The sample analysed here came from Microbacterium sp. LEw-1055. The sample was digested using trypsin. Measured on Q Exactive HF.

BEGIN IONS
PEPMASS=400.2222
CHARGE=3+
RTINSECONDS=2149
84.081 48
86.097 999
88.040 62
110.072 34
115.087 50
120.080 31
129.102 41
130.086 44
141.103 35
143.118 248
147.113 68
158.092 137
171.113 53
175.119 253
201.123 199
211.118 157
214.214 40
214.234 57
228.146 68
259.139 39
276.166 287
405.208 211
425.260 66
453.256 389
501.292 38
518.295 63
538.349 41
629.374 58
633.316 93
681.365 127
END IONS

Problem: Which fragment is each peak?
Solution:
  175.119 y1
  276.166 y2
  405.208 y3
  518.295 y4
  633.316 y5
  228.146 b2
  453.256 b5
  681.365 b7
  158.092 y1-17
  259.139 y2-17
  211.118 b2-17
  425.260 a5
  143.118 internal GI-28
  171.113 internal GI
  86.097 imm. L/I
  88.040 imm. D

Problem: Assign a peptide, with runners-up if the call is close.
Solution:
- ARPAGIDIETR: 99%

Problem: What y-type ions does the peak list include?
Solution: y1, y2, y3, y4 and y5.

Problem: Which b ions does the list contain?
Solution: b2, b5 and b7.